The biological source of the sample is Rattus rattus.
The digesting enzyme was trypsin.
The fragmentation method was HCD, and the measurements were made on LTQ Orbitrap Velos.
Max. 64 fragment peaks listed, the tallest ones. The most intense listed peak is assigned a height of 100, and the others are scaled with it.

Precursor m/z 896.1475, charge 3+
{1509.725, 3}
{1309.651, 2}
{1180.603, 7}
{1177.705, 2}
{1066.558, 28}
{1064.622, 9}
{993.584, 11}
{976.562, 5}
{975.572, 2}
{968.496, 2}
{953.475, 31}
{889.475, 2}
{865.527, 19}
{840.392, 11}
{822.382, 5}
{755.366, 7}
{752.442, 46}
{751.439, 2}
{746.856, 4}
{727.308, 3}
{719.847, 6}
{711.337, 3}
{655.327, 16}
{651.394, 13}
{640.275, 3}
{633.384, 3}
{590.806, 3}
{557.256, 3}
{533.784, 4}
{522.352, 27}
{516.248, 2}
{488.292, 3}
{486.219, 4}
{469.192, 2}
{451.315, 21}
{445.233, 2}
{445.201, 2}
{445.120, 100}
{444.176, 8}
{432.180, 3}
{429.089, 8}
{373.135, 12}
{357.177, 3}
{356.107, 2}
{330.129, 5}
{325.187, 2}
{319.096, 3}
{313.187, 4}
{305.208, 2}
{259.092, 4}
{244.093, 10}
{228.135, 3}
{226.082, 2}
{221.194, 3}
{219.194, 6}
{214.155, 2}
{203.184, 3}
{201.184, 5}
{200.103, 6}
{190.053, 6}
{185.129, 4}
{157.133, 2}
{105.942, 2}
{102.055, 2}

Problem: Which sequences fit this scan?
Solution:
  [Acetyl]-M[Oxidation]ELAHSLLLNEEALAQITEAK[iTRAQ8plex] (prob. 99%)

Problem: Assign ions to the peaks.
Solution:
102.055 immonium E
157.133 int. LA-CO
185.129 int. LA
190.053 b1
200.103 int. AQ
226.082 int. NE-H2O
228.135 int. LN
244.093 int. NE
259.092 int. EE
305.208 intact tag
313.187 int. LAQ
319.096 b2
330.129 int. EEA
357.177 int. LNE
373.135 int. NEE
432.180 b3
444.176 int. NEEA
451.315 y1
486.219 int. LNEE
488.292 y6-H2O 2+
522.352 y2
533.784 b9 2+
590.806 b10 2+
633.384 y3-H2O
640.275 b5
651.394 y3
655.327 b11 2+
711.337 b12-NH3 2+
719.847 b12 2+
727.308 b6
746.856 b13-NH3 2+
752.442 y4
755.366 b13 2+
822.382 b7-H2O
840.392 b7
865.527 y5
889.475 b8-CH4SO
953.475 b8
975.572 y6-H2O
976.562 y6-NH3
993.584 y6
1064.622 y7
1066.558 b9
1177.705 y8
1180.603 b10
1309.651 b11
1509.725 b13

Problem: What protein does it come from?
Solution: HEAT repeat containing 5B (Heatr5b, A0ABK0LGW6, Rattus norvegicus), residues 9 to 29 (not unique: other genes encoding it, 1).

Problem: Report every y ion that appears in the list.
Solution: y1, y2, y3, y4, y5, y6, y7 and y8.

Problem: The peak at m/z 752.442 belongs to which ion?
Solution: For m/z 752.442, the assignment is y4: the last 4 residues (TEAK), charge 1+.

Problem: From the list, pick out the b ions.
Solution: b1, b2, b3, b5, b6, b7, b8, b9, b10, b11, b12 and b13.